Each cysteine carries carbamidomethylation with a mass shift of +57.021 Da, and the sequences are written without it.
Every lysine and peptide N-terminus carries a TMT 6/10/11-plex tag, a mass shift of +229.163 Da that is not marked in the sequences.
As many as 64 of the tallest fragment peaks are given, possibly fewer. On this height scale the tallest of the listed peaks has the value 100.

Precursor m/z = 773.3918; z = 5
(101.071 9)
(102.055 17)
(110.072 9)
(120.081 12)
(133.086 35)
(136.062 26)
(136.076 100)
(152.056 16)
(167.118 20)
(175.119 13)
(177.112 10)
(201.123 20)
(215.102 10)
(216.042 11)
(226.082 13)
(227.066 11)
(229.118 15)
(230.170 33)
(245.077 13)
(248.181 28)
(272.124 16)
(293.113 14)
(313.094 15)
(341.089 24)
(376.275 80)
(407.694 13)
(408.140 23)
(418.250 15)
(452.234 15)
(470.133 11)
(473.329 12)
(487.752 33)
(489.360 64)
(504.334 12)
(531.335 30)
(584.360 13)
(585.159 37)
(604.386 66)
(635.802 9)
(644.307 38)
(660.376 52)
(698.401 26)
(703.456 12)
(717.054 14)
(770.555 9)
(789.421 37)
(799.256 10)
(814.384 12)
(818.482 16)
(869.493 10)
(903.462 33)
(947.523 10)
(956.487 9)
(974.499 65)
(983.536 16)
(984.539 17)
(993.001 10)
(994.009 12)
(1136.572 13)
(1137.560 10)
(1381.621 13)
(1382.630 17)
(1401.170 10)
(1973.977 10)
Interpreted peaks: 376.275 = y1 | 489.360 = y2 | 604.386 = y3 | 703.456 = y4 | 818.482 = y5 | 947.523 = y6 | 644.307 = y8^2 | 993.001 = y12^2 | 418.250 = b2 | 531.335 = b3 | 660.376 = b4 | 789.421 = b5 | 903.462 = b6 | 974.499 = b7 | 1137.560 = b8 | 1381.621 = b10 | 956.487 = b7-H2O | 201.123 = DI-CO internal | 215.102 = DV internal | 227.066 = ED-H2O internal | 229.118 = DI internal | 245.077 = ED internal | 272.124 = VGD internal | 293.113 = YE internal | 313.094 = PY(+79.97)-CO internal | 341.089 = PY(+79.97) internal | 408.140 = YED internal | 470.133 = PY(+79.97)E internal | 584.360 = PKE internal | 585.159 = PY(+79.97)ED internal | 698.401 = PKEN internal | 799.256 = PY(+79.97)EDVD internal | 102.055 = imm(E) | 136.076 = imm(Y) | 216.042 = imm(Y(ph)) | 230.170 = intact tag | 1382.630 = b10+i
Proposed sequence: STLEENAYEDIVGDLPKENPY(+79.97)EDVDLK
How sure: firm
Competing matches: none found
PTMs: phosphorylation on Y21
Formula: C159[13C]12H268N34[15N]3O61P
Theoretical neutral mass: 3861.9058 Da
Explained intensity: 71%
Cleavages seen: 16 of 26
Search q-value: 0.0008
Source protein: DENN domain-containing protein 2B (DENND2B, P78524)
Taxon: Homo sapiens
Order taken from the database: S1-T2, E9-D10, I11-L15, P16-N19, P20-Y21

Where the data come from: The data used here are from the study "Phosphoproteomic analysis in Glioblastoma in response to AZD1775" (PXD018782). The sample under study is from Homo sapiens. The sample: strain: patient-derived xenograft line GBM84; material: glioblastoma xenograft tumour tissue; health: glioblastoma; method: TMT10plex labelling. Proteolysis: trypsin. Fragmented using HCD.